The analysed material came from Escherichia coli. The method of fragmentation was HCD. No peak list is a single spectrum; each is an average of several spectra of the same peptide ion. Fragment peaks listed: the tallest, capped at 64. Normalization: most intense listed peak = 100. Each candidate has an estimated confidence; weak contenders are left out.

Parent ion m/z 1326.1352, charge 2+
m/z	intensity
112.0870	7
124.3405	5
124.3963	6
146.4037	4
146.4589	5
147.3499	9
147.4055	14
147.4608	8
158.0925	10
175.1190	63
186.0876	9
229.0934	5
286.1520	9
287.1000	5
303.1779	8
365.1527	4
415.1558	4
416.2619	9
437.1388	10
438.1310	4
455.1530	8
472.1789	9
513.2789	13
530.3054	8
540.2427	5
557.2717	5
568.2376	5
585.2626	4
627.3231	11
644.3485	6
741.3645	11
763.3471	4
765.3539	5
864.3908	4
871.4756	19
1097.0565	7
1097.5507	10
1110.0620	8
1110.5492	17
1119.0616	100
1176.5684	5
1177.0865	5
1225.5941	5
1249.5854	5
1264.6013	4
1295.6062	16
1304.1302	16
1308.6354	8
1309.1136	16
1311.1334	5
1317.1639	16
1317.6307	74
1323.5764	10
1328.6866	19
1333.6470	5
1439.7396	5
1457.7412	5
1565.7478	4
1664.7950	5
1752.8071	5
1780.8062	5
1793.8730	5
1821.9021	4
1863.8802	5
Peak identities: y1 (175.1190) | y2 (303.1779) | y3 (416.2619) | y4 (530.3054) | y5 (644.3485) | y7 (871.4756) | y12 (1328.6866) | y13 (1457.7412) | y22²⁺ (1176.5684) | b2 (186.0876) | b4 (437.1388) | b9 (864.3908) | b13 (1323.5764) | b18 (1780.8062) | y2-NH3 (286.1520) | y4-NH3 (513.2789) | y5-NH3 (627.3231) | y6-NH3 (741.3645) | y13-H2O (1439.7396) | a2 (158.0925) | a18 (1752.8071) | p-NH3²⁺ (1317.6307) | internal NN (229.0934) | Imm-R-NH3 (112.0870) | y22²⁺+i (1177.0865)
Best match: NANDGISVAQTTEGALSEINNNLQR + a sodium ion in place of a proton (+21.982 Da) (site open) (secure, 99%)
Species: Escherichia coli